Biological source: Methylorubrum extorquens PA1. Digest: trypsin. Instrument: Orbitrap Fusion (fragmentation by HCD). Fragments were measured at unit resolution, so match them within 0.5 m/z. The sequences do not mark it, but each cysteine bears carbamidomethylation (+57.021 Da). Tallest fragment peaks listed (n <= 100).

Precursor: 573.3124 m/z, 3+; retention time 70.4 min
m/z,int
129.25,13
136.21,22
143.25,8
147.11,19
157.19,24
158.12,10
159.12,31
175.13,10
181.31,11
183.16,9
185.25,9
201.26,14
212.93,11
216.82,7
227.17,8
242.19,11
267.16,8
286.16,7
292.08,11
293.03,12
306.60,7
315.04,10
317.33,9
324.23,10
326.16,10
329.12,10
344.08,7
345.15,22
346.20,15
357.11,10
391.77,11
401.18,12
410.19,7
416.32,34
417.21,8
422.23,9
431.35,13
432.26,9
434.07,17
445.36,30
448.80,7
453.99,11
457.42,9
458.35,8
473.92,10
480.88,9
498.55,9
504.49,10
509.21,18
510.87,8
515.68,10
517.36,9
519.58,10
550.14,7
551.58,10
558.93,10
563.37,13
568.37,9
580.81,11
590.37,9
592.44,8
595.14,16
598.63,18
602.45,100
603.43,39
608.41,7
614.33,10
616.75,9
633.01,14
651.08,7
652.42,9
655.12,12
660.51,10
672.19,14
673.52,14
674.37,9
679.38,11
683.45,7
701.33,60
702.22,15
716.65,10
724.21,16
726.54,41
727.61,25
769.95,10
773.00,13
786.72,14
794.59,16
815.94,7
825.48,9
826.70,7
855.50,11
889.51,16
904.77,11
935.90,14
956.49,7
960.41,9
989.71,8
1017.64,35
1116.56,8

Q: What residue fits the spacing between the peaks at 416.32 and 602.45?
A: The difference is 186.13, which corresponds to tryptophan (W), residue mass 186.08.

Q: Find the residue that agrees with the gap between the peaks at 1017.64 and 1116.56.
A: Difference 98.92, in line with valine (V) (residue mass 99.07).

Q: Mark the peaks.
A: 175.13 y1, 345.15 y3, 416.32 y4, 602.45 y5, 701.33 y6, 401.18 b3, 201.26 b3^2+, 726.54 b6, 889.51 b7, 445.36 b7^2+, 1017.64 b8, 509.21 b8^2+, 1116.56 b9, 558.93 b9^2+, 157.19 y1-H2O, 683.45 y6-H2O, 227.17 b2-H2O, 136.21 Imm-Y, 159.12 Imm-W, 417.21 y4 iso1, 603.43 y5 iso1, 702.22 y6 iso1, 727.61 b6 iso1

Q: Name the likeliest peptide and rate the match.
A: LMRPLDYQVWAAVR
How sure: 0.99

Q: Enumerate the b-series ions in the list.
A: b3, b6, b7, b8 and b9.